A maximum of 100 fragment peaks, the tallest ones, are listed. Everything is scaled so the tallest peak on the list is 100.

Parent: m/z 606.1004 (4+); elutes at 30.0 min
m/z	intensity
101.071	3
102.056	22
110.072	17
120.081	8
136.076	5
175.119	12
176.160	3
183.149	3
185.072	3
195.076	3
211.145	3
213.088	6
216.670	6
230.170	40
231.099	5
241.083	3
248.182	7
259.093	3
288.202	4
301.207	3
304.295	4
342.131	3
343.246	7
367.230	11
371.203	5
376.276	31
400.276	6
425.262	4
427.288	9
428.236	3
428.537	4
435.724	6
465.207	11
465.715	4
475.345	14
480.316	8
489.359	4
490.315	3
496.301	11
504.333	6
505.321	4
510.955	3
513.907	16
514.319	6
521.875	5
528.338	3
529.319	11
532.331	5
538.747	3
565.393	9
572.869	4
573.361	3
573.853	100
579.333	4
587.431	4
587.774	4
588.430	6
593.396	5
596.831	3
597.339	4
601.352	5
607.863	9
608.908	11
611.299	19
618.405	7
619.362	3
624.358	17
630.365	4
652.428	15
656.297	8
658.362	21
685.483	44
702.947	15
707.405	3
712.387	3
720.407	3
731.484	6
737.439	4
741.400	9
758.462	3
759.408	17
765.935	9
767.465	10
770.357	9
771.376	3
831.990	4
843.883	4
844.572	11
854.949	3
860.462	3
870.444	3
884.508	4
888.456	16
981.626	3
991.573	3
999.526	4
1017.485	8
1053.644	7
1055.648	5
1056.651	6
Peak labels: y1+ +K[+229.1629] (376.276), y2+ +V (475.345), y3+ +L (588.430), y4+ +P (685.483), y4++ (343.246), y5++ +K[+229.1629] (521.875), y6++ +S (565.393), y7++ +S (608.908), y8++ +S (652.428), y9++ +T (702.947), y10++ +E (767.465), y11++ +E (831.990), b2+ +[+229.1629]-VA (400.276), b3+ +E (529.319), b4+ +E (658.362), b5+ +T (759.408), b6+ +E (888.456), b7+ +E (1017.485), y10-H2O++ (758.462), b5-H2O+ (741.400), b6-H2O+ (870.444), a4+ (630.365), a6+ (860.462), int. SSK[+229.1629]-H2O (514.319), int. SSK[+229.1629] (532.331), int. SSSK[+229.1629] (619.362), E immonium (102.056), whole tag (230.170)
Proposed sequence: [+229.1629]-VAEETEETSSSK[+229.1629]PLVK[+229.1629]
Confidence: 99%
Mods: a TMT 6/10/11-plex tag on the N-terminus, a TMT 6/10/11-plex tag on K12 and a TMT 6/10/11-plex tag on K16; Molecular formula: C97[13C]12H184N21[15N]3O36; Monoisotopic mass: 2420.3619 Da; Precursor error: +4.4 ppm; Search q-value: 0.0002; Protein: Craniofacial development protein 1 (Cfdp1, Q75UQ2); Species: Rattus norvegicus; Observed mass: 2420.372 Da; Stretches of unproven order: V1-A2
Probable co-eluting peptide: [+229.1629]-EHDYRDEHLDFIQAHLR (4+), giving y1+ (175.119), y2+ (288.202), y3+ (425.262), y4+ (496.301), b3+ (611.299), y5+ (624.358), y6+ (737.439), y7+ (884.508)

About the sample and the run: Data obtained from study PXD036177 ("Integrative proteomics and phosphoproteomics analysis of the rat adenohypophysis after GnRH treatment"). The biological source of the sample is Rattus norvegicus. Peptides were generated by digestion with trypsin. Peptides were fragmented with HCD and the spectra were recorded on Q Exactive HF.